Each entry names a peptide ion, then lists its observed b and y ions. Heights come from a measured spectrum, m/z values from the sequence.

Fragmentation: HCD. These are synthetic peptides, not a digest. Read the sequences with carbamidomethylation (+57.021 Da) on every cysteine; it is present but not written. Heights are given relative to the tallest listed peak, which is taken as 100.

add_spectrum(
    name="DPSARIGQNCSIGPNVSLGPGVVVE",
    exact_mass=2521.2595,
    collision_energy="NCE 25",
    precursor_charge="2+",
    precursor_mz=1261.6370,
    mz=np.array([247.129, 300.119, 346.197, 527.257, 599.340, 640.341, 656.361, 697.363, 769.445, 784.368, 825.421, 833.902, 856.477, 877.418, 933.960, 939.464, 955.546, 962.471, 1010.997, 1039.508, 1089.042, 1099.495, 1112.081, 1138.576, 1155.597, 1166.642, 1186.527, 1188.110, 1204.124, 1223.663, 1299.611, 1336.747, 1356.632]),
    RelativeIntensity=np.array([2, 1, 5, 9, 62, 11, 100, 3, 23, 1, 9, 6, 35, 4, 5, 8, 4, 10, 1, 10, 52, 7, 2, 51, 3, 13, 7, 30, 4, 38, 43, 2, 9]),
    label=["y2", "b3", "y3", "b5", "y6", "b6", "y7", "b7", "y8", "b15^2", "b8", "b16^2", "y9", "b17^2", "b18^2", "b9", "y10", "b19^2", "b20^2", "b21^2", "b22^2", "b10", "y22^2", "b23^2", "y23^2", "y12", "b11", "b24^2", "y24^2", "y13", "b12", "y14", "b13"]
)

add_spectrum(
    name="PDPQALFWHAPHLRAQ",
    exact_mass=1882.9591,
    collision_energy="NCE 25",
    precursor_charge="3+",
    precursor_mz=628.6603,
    mz=np.array([213.087, 312.682, 361.209, 396.727, 438.198, 465.257, 487.299, 509.235, 546.767, 558.297, 582.285, 622.320, 631.831, 688.373, 721.410, 723.891, 769.388, 787.921, 792.448, 833.934, 836.447, 893.960, 929.506, 955.467, 1092.526, 1115.586]),
    RelativeIntensity=np.array([23, 2, 6, 2, 2, 4, 2, 3, 4, 100, 3, 2, 9, 8, 19, 18, 2, 5, 8, 6, 48, 7, 3, 1, 1, 1]),
    label=["b2", "y5^2", "y6^2", "y7^2", "b4", "y8^2", "y4", "b5", "b9^2", "y9^2", "b10^2", "b6", "y10^2", "y11^2", "y6", "y12^2", "b7", "y13^2", "y7", "b14^2", "y14^2", "y15^2", "y8", "b8", "b9", "y9"]
)

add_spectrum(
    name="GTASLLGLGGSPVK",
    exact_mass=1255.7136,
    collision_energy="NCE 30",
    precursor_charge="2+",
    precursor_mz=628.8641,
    mz=np.array([147.113, 159.076, 246.181, 317.146, 343.234, 414.253, 430.230, 487.287, 543.314, 544.309, 600.335, 600.353, 657.393, 713.419, 714.414, 827.499, 940.583, 1027.615, 1098.652]),
    RelativeIntensity=np.array([13, 8, 1, 7, 20, 1, 7, 6, 4, 36, 4, 4, 15, 1, 100, 58, 14, 13, 6]),
    label=["y1", "b2", "y2", "b4", "y3", "y9^2", "b5", "y5", "b6", "y6", "b7", "y13^2", "y7", "b8", "y8", "y9", "y10", "y11", "y12"]
)

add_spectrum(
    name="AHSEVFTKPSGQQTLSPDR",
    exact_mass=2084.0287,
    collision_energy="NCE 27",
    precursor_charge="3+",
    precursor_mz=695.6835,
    mz=np.array([175.119, 209.103, 296.135, 387.199, 408.714, 425.178, 474.231, 499.259, 524.246, 587.315, 593.297, 635.315, 657.344, 671.315, 688.362, 699.344, 707.868, 749.868, 772.362, 781.402, 806.410, 816.421, 830.936, 849.926, 895.458, 900.457, 938.974, 944.480, 955.966, 1001.501, 1088.533, 1185.586, 1269.622, 1313.681, 1414.729]),
    RelativeIntensity=np.array([9, 85, 12, 6, 1, 8, 9, 1, 14, 5, 26, 2, 9, 7, 10, 5, 10, 3, 6, 26, 2, 5, 14, 2, 18, 4, 100, 3, 2, 3, 3, 25, 1, 2, 1]),
    label=["y1", "b2", "b3", "y3", "y7^2", "b4", "y4", "b9^2", "b5", "y5", "y11^2", "b12^2", "y12^2", "b6", "y6", "b13^2", "y13^2", "b14^2", "b7", "y14^2", "b15^2", "y7", "y15^2", "b16^2", "y16^2", "b8", "y17^2", "y8", "b18^2", "y9", "y10", "y11", "b12", "y12", "y13"]
)

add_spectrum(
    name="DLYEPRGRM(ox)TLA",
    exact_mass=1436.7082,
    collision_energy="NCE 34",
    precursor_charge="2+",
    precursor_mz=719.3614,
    mz=np.array([203.139, 229.118, 392.182, 459.253, 494.254, 521.224, 523.774, 567.772, 605.306, 607.323, 618.296, 661.848, 664.345, 674.838, 774.378, 917.499]),
    RelativeIntensity=np.array([21, 76, 46, 100, 41, 10, 2, 5, 6, 4, 6, 75, 10, 5, 10, 3]),
    label=["y2", "b2", "b3", "y8^2", "b8^2", "b4", "y9^2", "b9^2", "y10^2", "y5", "b10^2", "y11^2", "y6", "b11^2", "b6", "y8"]
)

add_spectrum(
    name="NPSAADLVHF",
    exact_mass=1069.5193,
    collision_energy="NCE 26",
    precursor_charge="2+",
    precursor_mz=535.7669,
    mz=np.array([166.086, 212.103, 299.135, 303.145, 351.184, 370.172, 386.703, 402.214, 430.219, 441.209, 453.227, 478.745, 515.298, 556.236, 630.325, 669.320, 701.362, 768.389, 772.399, 859.431, 956.484]),
    RelativeIntensity=np.array([3, 32, 6, 33, 2, 6, 1, 15, 5, 4, 14, 100, 22, 3, 31, 4, 51, 5, 37, 40, 4]),
    label=["y1", "b2", "b3", "y2", "y6^2", "b4", "y7^2", "y3", "y8^2", "b5", "b9^2", "y9^2", "y4", "b6", "y5", "b7", "y6", "b8", "y7", "y8", "y9"]
)

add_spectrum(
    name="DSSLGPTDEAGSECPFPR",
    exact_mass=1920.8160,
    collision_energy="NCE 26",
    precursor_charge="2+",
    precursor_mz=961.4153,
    mz=np.array([175.119, 272.172, 290.098, 460.204, 516.293, 676.324, 731.817, 760.328, 805.366, 816.870, 860.386, 892.398, 902.374, 949.420, 1020.457, 1149.499, 1264.526, 1365.574, 1462.627, 1519.648]),
    RelativeIntensity=np.array([7, 26, 12, 16, 28, 26, 70, 100, 19, 31, 15, 21, 6, 72, 41, 24, 29, 10, 57, 72]),
    label=["y1", "y2", "b3", "b5", "y4", "y5", "y13^2", "y14^2", "y6", "y15^2", "y16^2", "y7", "b9", "y8", "y9", "y10", "y11", "y12", "y13", "y14"]
)

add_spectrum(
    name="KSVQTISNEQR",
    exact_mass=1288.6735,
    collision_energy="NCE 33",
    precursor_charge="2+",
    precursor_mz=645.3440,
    mz=np.array([175.119, 216.134, 303.178, 315.203, 432.220, 537.781, 581.297, 633.295, 746.379, 847.427, 975.485, 987.511, 1074.554, 1161.586]),
    RelativeIntensity=np.array([72, 31, 42, 13, 9, 26, 14, 62, 57, 100, 76, 13, 50, 96]),
    label=["y1", "b2", "y2", "b3", "y3", "y9^2", "y10^2", "y5", "y6", "y7", "y8", "b9", "y9", "y10"]
)